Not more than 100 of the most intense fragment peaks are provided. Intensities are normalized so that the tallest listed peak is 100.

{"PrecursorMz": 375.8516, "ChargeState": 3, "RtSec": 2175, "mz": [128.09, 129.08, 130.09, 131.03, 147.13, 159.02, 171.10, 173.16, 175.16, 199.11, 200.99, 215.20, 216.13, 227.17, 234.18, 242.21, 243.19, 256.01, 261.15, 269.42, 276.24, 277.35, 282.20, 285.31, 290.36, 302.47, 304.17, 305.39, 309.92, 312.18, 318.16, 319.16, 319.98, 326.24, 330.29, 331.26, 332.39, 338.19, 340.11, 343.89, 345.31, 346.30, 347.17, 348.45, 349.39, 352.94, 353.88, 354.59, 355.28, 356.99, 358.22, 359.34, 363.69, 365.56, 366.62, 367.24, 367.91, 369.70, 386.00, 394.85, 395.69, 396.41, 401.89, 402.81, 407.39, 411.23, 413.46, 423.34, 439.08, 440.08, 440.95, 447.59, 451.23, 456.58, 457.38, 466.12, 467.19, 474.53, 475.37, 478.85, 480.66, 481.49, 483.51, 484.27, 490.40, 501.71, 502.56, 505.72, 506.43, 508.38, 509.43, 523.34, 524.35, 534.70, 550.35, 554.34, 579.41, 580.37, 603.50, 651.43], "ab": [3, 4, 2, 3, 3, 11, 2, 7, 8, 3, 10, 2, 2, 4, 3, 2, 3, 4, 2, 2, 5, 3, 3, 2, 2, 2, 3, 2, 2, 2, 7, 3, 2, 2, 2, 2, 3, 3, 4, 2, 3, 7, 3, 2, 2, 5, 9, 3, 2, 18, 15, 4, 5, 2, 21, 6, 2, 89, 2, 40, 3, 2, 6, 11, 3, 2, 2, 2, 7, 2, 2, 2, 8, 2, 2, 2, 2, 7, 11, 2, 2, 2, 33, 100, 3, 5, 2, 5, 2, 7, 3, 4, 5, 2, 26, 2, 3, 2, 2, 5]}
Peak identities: y1 = 147.13 | y6²⁺ = 402.81 | y7²⁺ = 484.27 | y8³⁺ = 356.99 | b2 = 159.02 | b4-H2O²⁺ = 200.99 | precursor-H2O³⁺ = 369.70
Proposed sequence: GTYPHYM[Oxidation]LK
How sure: firm
PTMs: oxidation on M7
Formula: C52H76N12O14S
Matched intensity: 36%
Bonds covered: 4 of 8
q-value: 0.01
Source protein: Glutamine--fructose-6-phosphate aminotransferase [isomerizing] (glmS, P0CI73)
Protein positions: 246-254
Protein's organism: Bacillus subtilis
Measured neutral mass: 1124.533 Da
Residues whose order the peaks leave open: P4-L8

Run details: Sample species: Bacillus subtilis subsp. subtilis str. 168. Recorded for this sample: strain: 168 trp+; material: cells; extract: trypsin digest; method: LTQ Orbitrap Elite, CID. The digestion used trypsin. Ions fragmented via CID. Fragment tolerance: 0.5 m/z.